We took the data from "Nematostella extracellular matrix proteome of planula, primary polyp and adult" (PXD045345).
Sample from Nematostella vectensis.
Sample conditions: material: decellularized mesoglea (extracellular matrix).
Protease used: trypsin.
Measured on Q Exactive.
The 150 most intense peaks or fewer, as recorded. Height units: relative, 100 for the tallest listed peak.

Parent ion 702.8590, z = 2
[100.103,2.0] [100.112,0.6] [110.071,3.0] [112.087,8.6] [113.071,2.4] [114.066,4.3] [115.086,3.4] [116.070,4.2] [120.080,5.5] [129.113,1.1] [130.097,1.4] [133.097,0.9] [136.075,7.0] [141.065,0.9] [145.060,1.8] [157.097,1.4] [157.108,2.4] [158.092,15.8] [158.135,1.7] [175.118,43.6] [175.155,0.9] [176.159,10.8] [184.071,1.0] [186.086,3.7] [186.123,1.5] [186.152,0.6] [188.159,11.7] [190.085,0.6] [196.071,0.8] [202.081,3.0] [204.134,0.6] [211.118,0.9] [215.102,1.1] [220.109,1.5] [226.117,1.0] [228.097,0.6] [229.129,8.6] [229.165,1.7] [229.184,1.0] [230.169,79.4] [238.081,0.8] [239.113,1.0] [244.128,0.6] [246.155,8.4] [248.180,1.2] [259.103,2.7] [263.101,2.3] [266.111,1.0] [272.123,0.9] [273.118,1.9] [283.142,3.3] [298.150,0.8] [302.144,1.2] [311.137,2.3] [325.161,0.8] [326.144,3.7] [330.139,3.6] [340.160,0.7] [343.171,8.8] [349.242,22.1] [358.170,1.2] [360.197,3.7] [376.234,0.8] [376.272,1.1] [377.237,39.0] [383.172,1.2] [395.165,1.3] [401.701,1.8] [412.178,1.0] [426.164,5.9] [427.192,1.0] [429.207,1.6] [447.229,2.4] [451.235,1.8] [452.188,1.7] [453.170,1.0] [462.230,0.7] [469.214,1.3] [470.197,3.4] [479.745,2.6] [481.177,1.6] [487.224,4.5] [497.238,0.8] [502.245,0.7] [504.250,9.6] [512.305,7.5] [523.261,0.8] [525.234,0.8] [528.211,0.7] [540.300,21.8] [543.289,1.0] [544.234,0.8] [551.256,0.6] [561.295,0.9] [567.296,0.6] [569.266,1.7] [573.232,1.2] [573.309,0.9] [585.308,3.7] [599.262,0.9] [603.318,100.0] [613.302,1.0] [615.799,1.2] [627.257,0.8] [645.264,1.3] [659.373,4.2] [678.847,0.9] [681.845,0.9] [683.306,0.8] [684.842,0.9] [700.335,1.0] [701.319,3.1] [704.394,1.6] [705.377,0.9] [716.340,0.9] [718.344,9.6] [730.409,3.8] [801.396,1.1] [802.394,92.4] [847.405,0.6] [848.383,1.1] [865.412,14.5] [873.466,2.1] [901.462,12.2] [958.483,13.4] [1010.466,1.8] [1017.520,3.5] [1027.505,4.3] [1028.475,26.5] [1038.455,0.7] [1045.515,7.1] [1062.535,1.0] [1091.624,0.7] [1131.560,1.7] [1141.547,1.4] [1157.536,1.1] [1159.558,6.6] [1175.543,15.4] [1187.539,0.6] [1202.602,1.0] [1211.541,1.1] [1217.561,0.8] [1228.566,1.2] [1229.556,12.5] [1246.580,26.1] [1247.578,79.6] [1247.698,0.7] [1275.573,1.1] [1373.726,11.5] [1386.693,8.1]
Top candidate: [+229.1629]-FYFDVGSNAR (firm, 99%)
Modified residues: a TMT 6/10/11-plex tag on the N-terminus
Formula: C62[13C]4H94N15[15N]O18
Theoretical neutral mass: 1403.7037 Da
Intensity explained: 69%
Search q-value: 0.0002
Protein: Transcriptional activator protein Pur-alpha (NEMVEDRAFT_v1g52380, A7S9M7)
Position in protein: 167-176
Taxon: Nematostella vectensis
Observed mass: 1403.703 Da
Annotated peaks: 603.318 y6, 802.394 b4, 230.169 cleaved tag, 175.118 y1, 377.237 b1, 1028.475 y9, 349.242 a1, 540.300 b2, 158.092 y1-NH3, 865.412 y8, 958.483 b6, 901.462 b5, 718.344 y7, 504.250 y5, 343.171 y3-NH3, 112.087 immonium R-NH3, 229.129 y2-NH3, 246.155 y2, 512.305 a2, 1045.515 b7, 136.075 immonium Y, 1159.558 b8, 426.164 int. YFD, 120.080 immonium F, 487.224 y5-NH3, 1027.505 b7-H2O, 659.373 a3, 585.308 y6-H2O, 360.197 y3, 186.086 int. NA, 330.139 int. GSNA, 1017.520 a7, 283.142 int. YF-CO, 202.081 int. SN, 259.103 int. GSN, 157.108 y1-H2O, 447.229 y4, 263.101 int. FD, 311.137 int. YF, 873.466 a5, 273.118 int. SNA, 145.060 int. GS, 1010.466 y9-H2O, 1131.560 a8, 157.097 int. VG, 1141.547 b8-H2O, 358.170 int. VGSN, 215.102 int. DV, 129.113 immonium R, 848.383 y8-NH3, 700.335 y7-H2O, 226.117 int. VGS-H2O, 184.071 int. SN-H2O, 272.123 int. DVG, 525.234 int. YFDV, 847.405 y8-H2O, 244.128 int. VGS